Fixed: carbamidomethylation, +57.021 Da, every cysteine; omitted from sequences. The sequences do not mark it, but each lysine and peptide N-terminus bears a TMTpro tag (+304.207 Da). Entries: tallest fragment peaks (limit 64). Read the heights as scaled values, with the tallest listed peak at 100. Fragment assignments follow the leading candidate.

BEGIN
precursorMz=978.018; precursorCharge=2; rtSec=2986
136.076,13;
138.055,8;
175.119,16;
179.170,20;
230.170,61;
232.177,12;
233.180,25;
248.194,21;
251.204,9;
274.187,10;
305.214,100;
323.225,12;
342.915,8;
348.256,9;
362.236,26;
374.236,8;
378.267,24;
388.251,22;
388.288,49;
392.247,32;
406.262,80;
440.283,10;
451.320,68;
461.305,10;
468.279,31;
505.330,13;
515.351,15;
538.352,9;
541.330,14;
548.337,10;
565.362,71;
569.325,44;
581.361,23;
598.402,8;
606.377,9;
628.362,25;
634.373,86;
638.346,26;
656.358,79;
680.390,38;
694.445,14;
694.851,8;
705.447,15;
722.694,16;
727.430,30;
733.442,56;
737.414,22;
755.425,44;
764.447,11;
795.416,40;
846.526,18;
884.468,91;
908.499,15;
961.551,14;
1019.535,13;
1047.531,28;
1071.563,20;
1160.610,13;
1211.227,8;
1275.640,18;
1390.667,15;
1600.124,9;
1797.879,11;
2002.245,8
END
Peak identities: 136.08 (immonium Y), 305.21 (intact tag), 378.27 (a1), 406.26 (b1), 451.32 (y1), 541.33 (a2), 548.34 (y2-NH3), 565.36 (y2), 569.33 (b2), 628.36 (a3), 638.35 (b3-H2O), 656.36 (b3), 680.39 (y3), 727.43 (a4), 737.41 (b4-H2O), 755.43 (b4), 795.42 (y4), 884.47 (b5), 908.50 (y5), 1019.54 (a6), 1047.53 (b6), 1071.56 (y6), 1160.61 (b7), 1275.64 (b8), 1390.67 (b9)
Shortlist:
#1 TYSVEYLDDNK (very high)
Modified residues: only the fixed ones
Chemical formula: C75[13C]14H137N15[15N]4O29
Calculated monoisotopic mass: 1954.0181 Da
Bond coverage: 10 of 10
Order taken from the database: none

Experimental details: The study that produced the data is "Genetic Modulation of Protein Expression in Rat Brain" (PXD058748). The sample comes from Rattus norvegicus. Recorded for this sample: material: whole brain. Proteolysis: trypsin. Instrument used: Orbitrap Fusion. Fragmentation used: HCD.